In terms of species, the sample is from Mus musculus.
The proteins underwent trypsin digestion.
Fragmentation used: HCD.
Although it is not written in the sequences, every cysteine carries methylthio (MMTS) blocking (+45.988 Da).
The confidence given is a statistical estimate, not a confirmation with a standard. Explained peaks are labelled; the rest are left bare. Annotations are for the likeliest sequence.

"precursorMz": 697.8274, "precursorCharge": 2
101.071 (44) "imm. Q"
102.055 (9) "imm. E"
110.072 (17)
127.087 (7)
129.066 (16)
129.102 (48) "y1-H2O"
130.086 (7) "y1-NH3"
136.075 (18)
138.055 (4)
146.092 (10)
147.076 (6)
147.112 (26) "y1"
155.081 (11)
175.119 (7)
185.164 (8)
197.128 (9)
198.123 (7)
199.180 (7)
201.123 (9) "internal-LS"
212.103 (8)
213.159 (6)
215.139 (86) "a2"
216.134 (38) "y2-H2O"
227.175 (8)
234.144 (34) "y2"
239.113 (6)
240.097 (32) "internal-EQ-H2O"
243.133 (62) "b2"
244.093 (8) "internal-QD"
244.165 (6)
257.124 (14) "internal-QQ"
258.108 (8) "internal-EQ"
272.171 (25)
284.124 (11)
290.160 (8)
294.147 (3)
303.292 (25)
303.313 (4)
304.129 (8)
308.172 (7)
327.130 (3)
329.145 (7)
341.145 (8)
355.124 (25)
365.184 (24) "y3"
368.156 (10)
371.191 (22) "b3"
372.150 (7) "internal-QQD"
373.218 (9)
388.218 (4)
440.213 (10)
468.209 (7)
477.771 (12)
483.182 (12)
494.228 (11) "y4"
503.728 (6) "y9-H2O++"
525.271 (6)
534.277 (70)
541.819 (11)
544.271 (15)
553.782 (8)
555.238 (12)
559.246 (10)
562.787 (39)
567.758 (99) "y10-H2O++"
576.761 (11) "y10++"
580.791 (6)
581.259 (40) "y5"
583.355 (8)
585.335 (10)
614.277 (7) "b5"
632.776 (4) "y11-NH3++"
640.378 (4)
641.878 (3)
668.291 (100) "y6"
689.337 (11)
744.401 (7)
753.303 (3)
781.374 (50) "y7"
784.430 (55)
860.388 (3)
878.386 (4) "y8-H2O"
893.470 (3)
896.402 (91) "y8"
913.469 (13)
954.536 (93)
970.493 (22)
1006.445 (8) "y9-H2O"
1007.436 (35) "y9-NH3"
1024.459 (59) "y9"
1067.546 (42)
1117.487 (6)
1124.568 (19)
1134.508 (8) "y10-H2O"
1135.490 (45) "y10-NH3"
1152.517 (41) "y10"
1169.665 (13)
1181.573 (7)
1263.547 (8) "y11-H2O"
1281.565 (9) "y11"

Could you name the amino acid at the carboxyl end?
Lysine, K.

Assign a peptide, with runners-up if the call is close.
#1 LEQQDLSSEMSK	0.99
Looks chimeric with: GDVGPGESGGPLTPR (2+), giving y1 175.119, y2 272.171, b4 329.145, y3 373.218, y5 583.355, y6 640.378, y8 784.430, y9 913.469, y10 970.493, y11 1067.546, y12 1124.568